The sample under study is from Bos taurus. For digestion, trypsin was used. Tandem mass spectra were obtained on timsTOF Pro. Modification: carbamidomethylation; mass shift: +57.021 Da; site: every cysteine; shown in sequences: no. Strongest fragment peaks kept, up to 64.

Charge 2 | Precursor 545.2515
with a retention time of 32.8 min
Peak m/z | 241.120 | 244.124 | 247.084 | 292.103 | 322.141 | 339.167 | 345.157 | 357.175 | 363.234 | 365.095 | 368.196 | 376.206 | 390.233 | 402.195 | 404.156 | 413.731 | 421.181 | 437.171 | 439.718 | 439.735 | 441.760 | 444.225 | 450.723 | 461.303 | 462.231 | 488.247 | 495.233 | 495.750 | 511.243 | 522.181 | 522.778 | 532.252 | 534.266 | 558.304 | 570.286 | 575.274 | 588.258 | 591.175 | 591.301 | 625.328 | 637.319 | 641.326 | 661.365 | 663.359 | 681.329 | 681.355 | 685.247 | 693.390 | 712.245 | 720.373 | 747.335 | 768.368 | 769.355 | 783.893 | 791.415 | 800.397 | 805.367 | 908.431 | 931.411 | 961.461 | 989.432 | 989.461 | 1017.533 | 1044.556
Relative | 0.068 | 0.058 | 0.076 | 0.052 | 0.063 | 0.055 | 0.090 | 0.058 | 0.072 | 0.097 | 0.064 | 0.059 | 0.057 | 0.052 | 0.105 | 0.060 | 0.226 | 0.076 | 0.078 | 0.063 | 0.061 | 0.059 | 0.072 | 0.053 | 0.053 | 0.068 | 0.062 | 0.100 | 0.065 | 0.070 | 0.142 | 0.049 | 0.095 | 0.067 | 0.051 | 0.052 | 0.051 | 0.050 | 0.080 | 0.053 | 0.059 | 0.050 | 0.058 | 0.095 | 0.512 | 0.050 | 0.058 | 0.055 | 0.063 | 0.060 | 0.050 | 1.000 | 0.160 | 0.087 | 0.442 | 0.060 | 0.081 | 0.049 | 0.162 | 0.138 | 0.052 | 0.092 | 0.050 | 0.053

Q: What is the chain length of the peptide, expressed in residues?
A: The peptide has 9 residues.

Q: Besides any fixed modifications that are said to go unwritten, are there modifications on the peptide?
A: No modification to report.

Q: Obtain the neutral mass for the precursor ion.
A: In daltons, 1088.488, from (m/z − 1.00728) × 2.

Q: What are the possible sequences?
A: TGYSFINCK
Probability: 98%
Could also be: none found

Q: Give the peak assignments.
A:
322.141,b3
404.156,y3-NH3
421.181,y3
462.231,internal-SFIN
534.266,y4
681.329,y5
768.368,y6
931.411,y7

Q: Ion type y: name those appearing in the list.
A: y3, y4, y5, y6 and y7.

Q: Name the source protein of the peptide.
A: Elongation factor Ts, mitochondrial (TSFM, P43896), residues 70 to 78.

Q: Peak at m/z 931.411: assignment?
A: Identity of m/z 931.411: y7 - the last 7 residues (YSFINCK), charge 1+.